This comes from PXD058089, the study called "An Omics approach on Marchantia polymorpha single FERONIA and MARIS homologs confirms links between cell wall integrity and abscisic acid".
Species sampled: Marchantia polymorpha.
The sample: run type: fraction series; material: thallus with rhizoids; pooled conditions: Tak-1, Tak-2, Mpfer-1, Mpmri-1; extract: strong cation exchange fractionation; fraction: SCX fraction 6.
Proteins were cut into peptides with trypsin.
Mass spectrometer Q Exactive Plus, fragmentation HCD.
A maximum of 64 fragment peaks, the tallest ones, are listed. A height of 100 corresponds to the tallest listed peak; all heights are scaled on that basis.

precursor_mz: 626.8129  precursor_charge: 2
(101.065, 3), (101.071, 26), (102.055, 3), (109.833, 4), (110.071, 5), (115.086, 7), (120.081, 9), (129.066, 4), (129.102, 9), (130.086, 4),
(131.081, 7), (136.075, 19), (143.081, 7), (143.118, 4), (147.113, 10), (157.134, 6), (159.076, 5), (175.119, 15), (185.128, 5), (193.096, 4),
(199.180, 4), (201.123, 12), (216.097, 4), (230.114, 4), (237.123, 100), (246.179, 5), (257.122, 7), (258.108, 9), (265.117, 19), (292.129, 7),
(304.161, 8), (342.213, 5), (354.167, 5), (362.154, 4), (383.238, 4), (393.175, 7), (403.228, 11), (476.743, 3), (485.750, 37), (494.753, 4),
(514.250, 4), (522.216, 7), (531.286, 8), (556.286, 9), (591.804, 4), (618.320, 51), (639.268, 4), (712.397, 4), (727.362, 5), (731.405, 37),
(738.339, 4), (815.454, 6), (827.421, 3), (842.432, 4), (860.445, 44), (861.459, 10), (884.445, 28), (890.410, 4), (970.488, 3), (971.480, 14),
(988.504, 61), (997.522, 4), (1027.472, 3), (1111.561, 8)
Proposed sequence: TYQELSQVER
Certainty: very strong
Precursor mass error: +1.4 ppm
Bond coverage: 8 of 9
Measured neutral mass: 1251.611 Da
Stretches of unproven order: T1-Y2
Peak identities: 101.071 imm Q | 102.055 imm E | 136.075 imm Y | 175.119 y1 | 201.123 internal-LS | 216.097 internal-SQ | 230.114 internal-QE-CO | 237.123 a2 | 258.108 internal-QE | 265.117 b2 | 292.129 internal-YQ | 304.161 y2 | 393.175 b3 | 403.228 y3 | 485.750 y8-H2O++ | 494.753 y8++ | 522.216 b4 | 531.286 y4 | 618.320 y5 | 731.405 y6 | 842.432 y7-H2O | 860.445 y7 | 970.488 y8-H2O | 971.480 y8-NH3 | 988.504 y8